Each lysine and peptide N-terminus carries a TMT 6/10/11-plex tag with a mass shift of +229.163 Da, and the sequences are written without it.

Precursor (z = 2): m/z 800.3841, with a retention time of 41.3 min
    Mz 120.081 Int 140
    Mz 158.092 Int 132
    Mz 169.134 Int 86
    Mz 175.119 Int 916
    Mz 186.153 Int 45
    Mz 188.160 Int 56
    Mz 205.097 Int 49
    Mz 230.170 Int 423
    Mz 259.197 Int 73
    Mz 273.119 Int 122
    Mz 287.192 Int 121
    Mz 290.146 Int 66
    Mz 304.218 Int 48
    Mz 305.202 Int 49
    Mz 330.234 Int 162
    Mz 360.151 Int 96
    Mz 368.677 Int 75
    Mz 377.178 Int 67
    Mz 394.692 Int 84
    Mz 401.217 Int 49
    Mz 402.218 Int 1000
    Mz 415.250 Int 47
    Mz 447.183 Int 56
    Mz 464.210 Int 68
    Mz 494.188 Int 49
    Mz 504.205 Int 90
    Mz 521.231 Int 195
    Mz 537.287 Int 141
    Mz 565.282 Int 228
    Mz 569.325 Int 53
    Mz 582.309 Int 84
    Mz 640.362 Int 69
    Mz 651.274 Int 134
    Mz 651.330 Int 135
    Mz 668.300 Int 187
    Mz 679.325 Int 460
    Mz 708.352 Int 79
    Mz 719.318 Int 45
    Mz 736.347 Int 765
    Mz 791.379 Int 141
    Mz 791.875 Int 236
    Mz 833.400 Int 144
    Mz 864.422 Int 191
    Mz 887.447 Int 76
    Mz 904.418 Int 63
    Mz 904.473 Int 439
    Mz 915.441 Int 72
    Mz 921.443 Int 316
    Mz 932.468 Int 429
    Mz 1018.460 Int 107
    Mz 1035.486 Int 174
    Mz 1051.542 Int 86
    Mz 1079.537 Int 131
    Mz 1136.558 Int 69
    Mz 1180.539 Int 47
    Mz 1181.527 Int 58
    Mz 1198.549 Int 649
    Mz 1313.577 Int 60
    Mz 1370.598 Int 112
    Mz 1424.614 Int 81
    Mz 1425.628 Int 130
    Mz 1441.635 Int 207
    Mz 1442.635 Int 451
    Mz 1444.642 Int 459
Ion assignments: y1 175.119; y2 290.146; y3 377.178; y4 464.210; y5 521.231; y6 668.300; y8 864.422; y9 921.443; y10 1035.486; y11 1198.549; y12 1313.577; b1 287.192; b2 402.218; b3 565.282; b4 679.325; b5 736.347; b6 833.400; b7 932.468; b8 1079.537; b9 1136.558; y1-NH3 158.092; y2-NH3 273.119; y3-NH3 360.151; y4-NH3 447.183; y5-NH3 504.205; y6-NH3 651.274; y9-NH3 904.418; y10-NH3 1018.460; y11-H2O 1180.539; y11-NH3 1181.527; b5-NH3 719.318; b7-NH3 915.441; a1 259.197; a3 537.287; a4 651.330; a5 708.352; a7 904.473; a8 1051.542; precursor-H2O(2+) 791.379; precursor-NH3(2+) 791.875; int. FG 205.097; int. GPVF 401.217; imm. F 120.081; whole tag 230.170
Shortlist:
1. GDYNGPVFGSSDR | high
Mods: only the fixed ones
Molecular formula: C66[13C]4H103N18[15N]O24
Calculated monoisotopic mass: 1598.7528 Da
Explained intensity: 79%
Bonds covered: 12 of 12
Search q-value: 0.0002
Protein match: Ergic53, isoform A (ergic53, Q9V3A8)
Taxon: Drosophila melanogaster

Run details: Organism of origin: Drosophila melanogaster. Experimental condition: run type: fraction series; strain: w1118; material: thorax (skeletal muscle), male; mixed conditions: age 1 week and 8 weeks; fraction: 10. Proteins were cut into peptides with trypsin. Fragment spectra were generated by HCD and measured on Orbitrap Fusion.